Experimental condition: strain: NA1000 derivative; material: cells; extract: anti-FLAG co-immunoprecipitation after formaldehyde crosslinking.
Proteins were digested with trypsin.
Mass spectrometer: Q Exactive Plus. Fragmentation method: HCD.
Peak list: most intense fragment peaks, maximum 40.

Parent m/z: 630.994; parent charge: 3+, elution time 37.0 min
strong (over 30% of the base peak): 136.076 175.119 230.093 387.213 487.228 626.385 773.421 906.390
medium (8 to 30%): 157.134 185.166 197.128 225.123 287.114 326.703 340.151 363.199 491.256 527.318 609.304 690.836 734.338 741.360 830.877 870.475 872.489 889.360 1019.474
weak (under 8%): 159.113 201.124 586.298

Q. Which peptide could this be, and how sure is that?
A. KADIVVM[Oxidation]VLGDNEQTSR, confident, 99%

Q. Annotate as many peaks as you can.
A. 175.119: y1 +R; 363.199: y3 +TS; 491.256: y4 +Q; 734.338: y6 +NE; 906.390: y8 +GD; 1019.474: y9 +L; 527.318: b5; 626.385: b6 +V; 773.421: b7 +M[Oxidation]; 387.213: b7 2+; 872.489: b8 +V; 889.360: y8-NH3

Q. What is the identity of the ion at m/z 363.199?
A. m/z 363.199 is assigned as y3, that is, the last 3 residues (TSR), charge 1+.

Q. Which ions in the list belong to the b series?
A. b5, b6, b7 and b8.